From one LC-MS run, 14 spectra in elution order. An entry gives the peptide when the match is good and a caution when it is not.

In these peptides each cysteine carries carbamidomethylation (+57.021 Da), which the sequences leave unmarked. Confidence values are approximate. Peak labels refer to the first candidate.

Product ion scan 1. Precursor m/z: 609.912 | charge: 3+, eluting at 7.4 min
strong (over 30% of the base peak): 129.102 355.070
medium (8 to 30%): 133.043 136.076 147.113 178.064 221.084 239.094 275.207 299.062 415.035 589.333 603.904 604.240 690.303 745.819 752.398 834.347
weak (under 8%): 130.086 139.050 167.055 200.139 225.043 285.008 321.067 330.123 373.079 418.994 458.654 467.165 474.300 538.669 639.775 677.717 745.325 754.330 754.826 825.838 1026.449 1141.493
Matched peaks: y1 +K at 147.113 | y2 +K at 275.207 | y4 +QA at 474.300 | y5 +D at 589.333 | y6 +Y at 752.398 | y8 +NC at 1026.449 | y9 +D at 1141.493 | y10++ +H at 639.775 | y11++ +T at 690.303 | y12++ +Q at 754.330 | y13++ +C at 834.347 | b2 +CC at 321.067 | b7++ at 458.654 | b8++ +C at 538.669 | b10++ +YD at 677.717 | y1-H2O at 129.102 | y1-NH3 at 130.086 | y12-H2O++ at 745.325 | y12-NH3++ at 745.819 | y13-NH3++ at 825.838 | a1 at 133.043 | p-H2O+++ at 603.904 | p-NH3+++ at 604.240 | int AK at 200.139 | immonium Y at 136.076
Plausible peptides: {"CCQTHDNCYDQAKK": "99%"}
Molecular formula: C71H110N24O27S3; Bonds covered: 12 of 13; Measured neutral mass: 1826.714 Da

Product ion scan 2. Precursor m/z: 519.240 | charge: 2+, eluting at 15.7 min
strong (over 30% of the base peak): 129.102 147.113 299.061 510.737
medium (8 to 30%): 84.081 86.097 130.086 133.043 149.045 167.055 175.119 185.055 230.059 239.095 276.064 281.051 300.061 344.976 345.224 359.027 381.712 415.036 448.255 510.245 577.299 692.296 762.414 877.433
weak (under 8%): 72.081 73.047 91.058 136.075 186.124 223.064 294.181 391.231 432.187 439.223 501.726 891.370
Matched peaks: y1 +K at 147.113 | y2 +F at 294.181 | y3 +P at 391.231 | y4 +G at 448.255 | y5 +E at 577.299 | y7 +GK at 762.414 | y7++ at 381.712 | y8 +D at 877.433 | y8++ at 439.223 | b2 +CD at 276.064 | b8 at 891.370 | y1-H2O at 129.102 | y1-NH3 at 130.086 | a1 at 133.043 | immonium K-NH3 at 84.081
Plausible peptides: {"CDGKEGPFK": "99%"}
Molecular formula: C44H68N12O15S; Bonds covered: 7 of 8; Measured neutral mass: 1036.465 Da

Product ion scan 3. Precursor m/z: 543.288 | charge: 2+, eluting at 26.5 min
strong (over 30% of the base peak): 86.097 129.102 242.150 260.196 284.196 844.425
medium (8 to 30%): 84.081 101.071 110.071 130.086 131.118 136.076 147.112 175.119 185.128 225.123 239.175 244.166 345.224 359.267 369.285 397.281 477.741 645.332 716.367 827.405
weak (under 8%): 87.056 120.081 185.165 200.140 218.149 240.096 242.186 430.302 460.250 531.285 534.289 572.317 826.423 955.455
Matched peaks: y1 +R at 175.119 | y3 +GL at 345.224 | y4 +D at 460.250 | y5 +A at 531.285 | y6 +N at 645.332 | y7 +A at 716.367 | y8 +Q at 844.425 | b2 +IQ at 242.150 | y8-H2O at 826.423 | y8-NH3 at 827.405 | y9-NH3 at 955.455 | y9-H2O++ at 477.741 | b2-NH3 at 225.123 | immonium L/I at 86.097 | immonium N at 87.056 | immonium Q at 101.071
Plausible peptides: {"IQQANADGLR": "99%"}
Molecular formula: C44H76N16O16; Bonds covered: 7 of 9; Measured neutral mass: 1084.561 Da

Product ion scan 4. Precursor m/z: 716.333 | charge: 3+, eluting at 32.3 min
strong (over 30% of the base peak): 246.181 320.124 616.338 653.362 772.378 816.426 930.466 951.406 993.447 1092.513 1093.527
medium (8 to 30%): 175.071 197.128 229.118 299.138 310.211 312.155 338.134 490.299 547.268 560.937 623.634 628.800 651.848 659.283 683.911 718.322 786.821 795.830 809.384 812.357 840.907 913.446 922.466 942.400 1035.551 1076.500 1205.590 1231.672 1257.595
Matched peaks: y2 +VK at 246.181 | y14++ at 772.378 | y15++ +H at 840.907 | y17+++ +ST at 623.634 | b11++ at 659.283 | b14++ +DGT at 795.830 | b17++ +PVD at 951.406 | b14-H2O++ at 786.821 | b17-H2O++ at 942.400 | a3 at 338.134 | int PVD at 312.155
Plausible peptides: {"YDSTHGTFRHDDGTPVDVK": "90%"}
Molecular formula: C92H135N27O33; Bonds covered: 6 of 18; Measured neutral mass: 2145.977 Da
Probable second peptide in the scan: KAPVLIQTSM(+15.99)GAAK, charge 2, m/z 715.91; its peaks: y8 at 809.384 | y9 at 922.466 | y10 at 1035.551 | y12 at 1231.672

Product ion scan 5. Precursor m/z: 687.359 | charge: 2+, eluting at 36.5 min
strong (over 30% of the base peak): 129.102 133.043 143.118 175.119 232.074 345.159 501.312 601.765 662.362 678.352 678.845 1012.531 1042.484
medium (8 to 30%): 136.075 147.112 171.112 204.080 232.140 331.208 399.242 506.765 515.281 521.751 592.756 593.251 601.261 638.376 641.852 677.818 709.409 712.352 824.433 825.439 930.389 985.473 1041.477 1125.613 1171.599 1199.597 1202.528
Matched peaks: y1 +R at 175.119 | y6 at 662.362 | y9++ +PNR at 515.281 | b2 +CA at 232.074 | b3 +L at 345.159 | b6 +PNR at 712.352 | b11 at 1199.597 | y9-NH3 at 1012.531 | y9-NH3++ at 506.765 | y10-NH3 at 1125.613 | a1 at 133.043 | a2 at 204.080 | a11 at 1171.599 | p-H2O++ at 678.352 | p-NH3++ at 678.845 | immonium Y at 136.075
Plausible peptides: {"CALPNRPGVYAR": "90%"}
Molecular formula: C59H96N20O16S; Bonds covered: 4 of 11; Measured neutral mass: 1372.703 Da
Probable second peptide in the scan: GICGCDAHGIVGR, charge 2, m/z 686.32; its peaks: b2 at 171.112 | y2 at 232.140 | y3 at 331.208 | y5 at 501.312 | y6 at 638.376 | y7 at 709.409 | y8 at 824.433

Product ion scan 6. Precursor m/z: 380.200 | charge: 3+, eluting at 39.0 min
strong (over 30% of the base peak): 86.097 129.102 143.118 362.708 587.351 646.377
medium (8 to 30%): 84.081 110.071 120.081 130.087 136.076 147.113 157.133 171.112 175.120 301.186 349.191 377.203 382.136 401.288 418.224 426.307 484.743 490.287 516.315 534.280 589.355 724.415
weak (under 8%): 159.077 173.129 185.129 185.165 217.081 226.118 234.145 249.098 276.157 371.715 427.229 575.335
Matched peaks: y1 +R at 175.120 | y3 +LL at 401.288 | y4 +D at 516.315 | y5 +A at 587.351 | y6 +H at 724.415 | y6++ at 362.708 | y7++ +E at 427.229 | y8++ +D at 484.743 | y9++ +V at 534.280 | b2 +AV at 171.112 | y7-H2O++ at 418.224 | a2 at 143.118 | int DEH at 382.136 | immonium L/I at 86.097 | immonium H at 110.071
Plausible peptides: {"AVDEHADLLR": "99%"}
Molecular formula: C48H79N15O17; Bonds covered: 8 of 9; Measured neutral mass: 1137.578 Da

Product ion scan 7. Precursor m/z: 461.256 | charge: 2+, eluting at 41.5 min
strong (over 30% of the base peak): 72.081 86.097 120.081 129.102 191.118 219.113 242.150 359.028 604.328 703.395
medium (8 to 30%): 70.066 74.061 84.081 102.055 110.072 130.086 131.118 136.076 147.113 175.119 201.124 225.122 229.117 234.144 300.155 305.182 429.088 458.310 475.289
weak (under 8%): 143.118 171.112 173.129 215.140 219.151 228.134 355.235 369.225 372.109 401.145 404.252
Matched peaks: y1 +K at 147.113 | y2 +S at 234.144 | y3 +A at 305.182 | y4 +V at 404.252 | y5 +A at 475.289 | y6 +E at 604.328 | y7 +V at 703.395 | b2 +AF at 219.113 | y1-H2O at 129.102 | y1-NH3 at 130.086 | a2 at 191.118 | int AV-CO at 143.118 | int AV at 171.112 | int VE-CO at 201.124 | int VE at 229.117 | int AVA at 242.150 | int VEA at 300.155 | immonium V at 72.081 | immonium K-NH3 at 84.081 | immonium E at 102.055 | immonium F at 120.081
Plausible peptides: {"AFVEAVASK": "99%"}
Molecular formula: C42H68N10O13; Bonds covered: 7 of 8; Measured neutral mass: 920.497 Da

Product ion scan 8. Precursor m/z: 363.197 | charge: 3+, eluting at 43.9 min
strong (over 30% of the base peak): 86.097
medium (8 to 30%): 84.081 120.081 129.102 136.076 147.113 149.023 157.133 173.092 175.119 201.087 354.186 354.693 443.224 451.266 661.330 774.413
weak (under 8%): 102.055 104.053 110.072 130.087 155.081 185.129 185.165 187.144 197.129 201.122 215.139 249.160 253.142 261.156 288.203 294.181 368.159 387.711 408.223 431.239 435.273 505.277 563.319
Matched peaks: y1 +K at 147.113 | y2 +F at 294.181 | y3 +H at 431.239 | y5 +TE at 661.330 | y6 +L at 774.413 | y6++ at 387.711 | b2 +IA at 185.129 | y1-H2O at 129.102 | y1-NH3 at 130.087 | y7-H2O++ at 443.224 | a2 at 157.133 | int AE-CO at 173.092 | int LT-CO at 187.144 | int LT-H2O at 197.129 | int AE at 201.087 | int LT at 215.139 | immonium K-NH3 at 84.081 | immonium L/I at 86.097 | immonium E at 102.055 | immonium H at 110.072 | immonium F at 120.081
Plausible peptides: {"IAELTEHFK": "99%"}
Molecular formula: C50H78N12O15; Bonds covered: 6 of 8; Measured neutral mass: 1086.569 Da

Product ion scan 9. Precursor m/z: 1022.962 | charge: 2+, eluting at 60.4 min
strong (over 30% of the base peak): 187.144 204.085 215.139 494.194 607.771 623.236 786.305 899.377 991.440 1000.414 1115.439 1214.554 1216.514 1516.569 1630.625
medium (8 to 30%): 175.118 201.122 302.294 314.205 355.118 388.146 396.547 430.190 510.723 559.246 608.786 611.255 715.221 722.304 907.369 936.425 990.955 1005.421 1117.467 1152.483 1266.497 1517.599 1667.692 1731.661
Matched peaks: y1 +R at 175.118 | y4 +GM(+15.99)D at 494.194 | y5 +E at 623.236 | y6 +Y at 786.305 | y7 +I at 899.377 | y8 +T at 1000.414 | y9 +D at 1115.439 | y10 +T at 1216.514 | y14 at 1630.625 | b2 +TI at 215.139 | b3 +V at 314.205 | y5-CH4SO at 559.246 | y6-CH4SO at 722.304 | y15-CH4SO at 1667.692 | y16-NH3++ at 907.369 | a2 at 187.144 | p-CH4SO++ at 990.955 | int VT at 201.122 | int TNGD at 388.146
Plausible peptides: {"TIVTNGDQTDTIYEGM(+15.99)DR": "90%"}
Molecular formula: C83H133N23O35S; Bonds covered: 11 of 17; Measured neutral mass: 2043.909 Da

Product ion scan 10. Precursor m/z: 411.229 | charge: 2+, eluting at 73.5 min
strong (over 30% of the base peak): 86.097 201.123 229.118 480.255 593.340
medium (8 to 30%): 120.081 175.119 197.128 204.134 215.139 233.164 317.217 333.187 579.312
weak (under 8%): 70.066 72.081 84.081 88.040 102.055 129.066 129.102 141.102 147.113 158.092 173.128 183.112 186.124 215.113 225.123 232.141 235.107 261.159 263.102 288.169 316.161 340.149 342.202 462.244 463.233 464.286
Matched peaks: y1 +R at 175.119 | y2 +G at 232.141 | y3 +T at 333.187 | y4 +F at 480.255 | y5 +I at 593.340 | b2 +DL at 229.118 | b3 +I at 342.202 | y1-NH3 at 158.092 | y2-NH3 at 215.113 | y3-NH3 at 316.161 | y4-H2O at 462.244 | y4-NH3 at 463.233 | y5-H2O++ at 288.169 | a1 at 88.040 | a2 at 201.123 | int IF-CO at 233.164 | int IF at 261.159 | immonium L/I at 86.097 | immonium F at 120.081
Plausible peptides: {"DLIFTGR": "65%", "DLLFTGR": "35%"}
I/L variants: identical fragment masses.
Measured neutral mass: 820.443 Da

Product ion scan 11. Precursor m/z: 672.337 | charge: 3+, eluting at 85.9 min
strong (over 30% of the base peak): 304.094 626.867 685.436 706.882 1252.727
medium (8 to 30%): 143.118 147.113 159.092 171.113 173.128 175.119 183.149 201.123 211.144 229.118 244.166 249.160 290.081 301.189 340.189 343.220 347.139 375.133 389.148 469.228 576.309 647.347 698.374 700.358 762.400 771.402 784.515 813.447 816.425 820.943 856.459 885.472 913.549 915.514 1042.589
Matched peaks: y1 +R at 175.119 | y6 at 685.436 | y6++ at 343.220 | y7 +V at 784.515 | y8 +E at 913.549 | y9 +E at 1042.589 | y11 +PL at 1252.727 | y11++ at 626.867 | y12++ +C at 706.882 | y13++ +E at 771.402 | y14++ +V at 820.943 | y15++ +A at 856.459 | b3 +GDM at 304.094 | b4 +A at 375.133 | y12-NH3++ at 698.374 | y13-H2O++ at 762.400 | a4 at 347.139 | int AV-CO at 143.118 | int AV at 171.113 | int PL-CO at 183.149 | int VE-CO at 201.123 | int PL at 211.144 | int VE at 229.118 | int EC at 290.081 | int ATK at 301.189 | int PLE at 340.189 | int VEC at 389.148 | int PLEE at 469.228
Plausible peptides: {"GDMAVECPLEEVPLATKR": "99%"}
Molecular formula: C85H143N23O29S2; Bonds covered: 10 of 17; Measured neutral mass: 2013.989 Da

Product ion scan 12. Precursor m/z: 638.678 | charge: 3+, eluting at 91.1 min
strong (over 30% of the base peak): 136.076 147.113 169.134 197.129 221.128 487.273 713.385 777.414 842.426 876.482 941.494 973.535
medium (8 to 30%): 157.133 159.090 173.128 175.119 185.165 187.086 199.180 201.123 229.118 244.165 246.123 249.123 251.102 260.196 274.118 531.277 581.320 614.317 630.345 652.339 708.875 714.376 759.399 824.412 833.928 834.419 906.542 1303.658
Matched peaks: y1 +K at 147.113 | y2 +P at 244.165 | y5 +EGT at 531.277 | y6 +V at 630.345 | y7 +F at 777.414 | y8 +V at 876.482 | y9 +P at 973.535 | y9++ at 487.273 | b6 at 614.317 | b7 +V at 713.385 | b8 +E at 842.426 | b9 +V at 941.494 | y7-H2O at 759.399 | b8-H2O at 824.412 | int VP-CO at 169.134 | int VP at 197.129 | int ID-CO at 201.123 | int ID at 229.118
Plausible peptides: {"AGEKIDVEVPVFVEGTPK": "99%"}
Molecular formula: C87H140N20O28; Bonds covered: 10 of 17; Measured neutral mass: 1913.012 Da

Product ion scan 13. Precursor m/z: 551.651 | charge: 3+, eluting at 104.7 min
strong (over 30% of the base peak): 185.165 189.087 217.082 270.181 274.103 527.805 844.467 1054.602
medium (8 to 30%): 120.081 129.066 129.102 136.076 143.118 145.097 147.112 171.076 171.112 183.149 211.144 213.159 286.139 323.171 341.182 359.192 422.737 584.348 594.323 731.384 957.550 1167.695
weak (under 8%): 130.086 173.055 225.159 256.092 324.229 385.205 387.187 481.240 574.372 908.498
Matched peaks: y1 +K at 147.112 | y4 +NGY at 481.240 | y5 +L at 594.323 | y6 +H at 731.384 | y7 +L at 844.467 | y7++ at 422.737 | y8 +I at 957.550 | y9 +P at 1054.602 | y9++ at 527.805 | y10 +L at 1167.695 | y10++ at 584.348 | b2 +TD at 217.082 | b3 +G at 274.103 | b4 +I at 387.187 | y1-H2O at 129.102 | y1-NH3 at 130.086 | b3-H2O at 256.092 | a2 at 189.087 | a4 at 359.192 | int GI-CO at 143.118 | int GI at 171.112 | int DG at 173.055 | int LP-CO at 183.149 | int IV-CO at 185.165 | int LP at 211.144 | int IV at 213.159 | int GIV at 270.181 | int DGI at 286.139 | int LPI at 324.229 | int DGIV at 385.205 | int PILHL at 574.372 | immonium Y at 136.076
Plausible peptides: {"TDGIVLPILHLNGYK": "99%"}
Molecular formula: C77H125N19O21; Bonds covered: 11 of 14; Measured neutral mass: 1651.931 Da

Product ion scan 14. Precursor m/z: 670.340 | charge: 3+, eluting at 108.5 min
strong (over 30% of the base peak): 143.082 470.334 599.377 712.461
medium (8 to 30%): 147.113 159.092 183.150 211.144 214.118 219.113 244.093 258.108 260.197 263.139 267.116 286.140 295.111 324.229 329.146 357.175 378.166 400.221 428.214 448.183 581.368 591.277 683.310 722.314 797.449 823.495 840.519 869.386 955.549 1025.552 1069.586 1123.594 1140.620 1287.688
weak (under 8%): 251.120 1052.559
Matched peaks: y1 +K at 147.113 | y2 +I at 260.197 | y4 +PL at 470.334 | y5 +E at 599.377 | y6 +L at 712.461 | y7 +Q at 840.519 | y8 +D at 955.549 | y9 +N at 1069.586 | y10 +A at 1140.620 | y11 +F at 1287.688 | b2 +AA at 143.082 | b3 +A at 214.118 | b4 +D at 329.146 | b5 +V at 428.214 | b6 +Y at 591.277 | b7 +M at 722.314 | b8 +F at 869.386 | y5-H2O at 581.368 | y7-NH3 at 823.495 | y9-NH3 at 1052.559 | y10-NH3 at 1123.594 | a5 at 400.221 | int PL-CO at 183.150 | int PL at 211.144 | int FA at 219.113 | int DQ at 244.093 | int AAD at 258.108 | int VY at 263.139 | int YM-CO at 267.116 | int ADV at 286.140 | int YM at 295.111 | int PLI at 324.229 | int DQL at 357.175 | int DVY at 378.166 | int FAND at 448.183
Plausible peptides: {"AAADVYMFANDQLEPLIK": "99%"}
Molecular formula: C91H141N21O28S; Bonds covered: 15 of 17; Measured neutral mass: 2007.998 Da

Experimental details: Digestion protease: trypsin.